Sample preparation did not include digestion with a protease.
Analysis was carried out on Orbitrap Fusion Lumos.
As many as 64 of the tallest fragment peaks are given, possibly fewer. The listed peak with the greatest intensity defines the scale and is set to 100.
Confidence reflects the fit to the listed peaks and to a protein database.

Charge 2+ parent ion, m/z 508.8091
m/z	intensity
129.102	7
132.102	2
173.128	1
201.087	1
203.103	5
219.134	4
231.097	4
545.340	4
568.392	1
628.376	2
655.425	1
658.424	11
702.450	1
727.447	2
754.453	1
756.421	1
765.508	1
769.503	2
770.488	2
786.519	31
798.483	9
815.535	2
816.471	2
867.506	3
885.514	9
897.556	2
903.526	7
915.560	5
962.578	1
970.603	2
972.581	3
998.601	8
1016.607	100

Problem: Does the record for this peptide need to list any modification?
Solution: Modifications to report: none.

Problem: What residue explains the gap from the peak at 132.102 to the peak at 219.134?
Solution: The peaks are 87.032 apart, matching serine (S) with residue mass 87.032.

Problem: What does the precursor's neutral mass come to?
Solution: The calculation (m/z − 1.00728) × 2 returns 1015.604 Da.

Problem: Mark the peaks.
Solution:
132.102  y1
219.134  y2
545.340  y5
658.424  y6
786.519  y7
915.560  y8
231.097  b2
628.376  b5
727.447  b6
798.483  b7
885.514  b8
897.556  y8-H2O
867.506  b8-H2O
203.103  a2
770.488  a7
1016.607  precursor

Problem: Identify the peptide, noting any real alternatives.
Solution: {"TEKLRVASL": "99%"}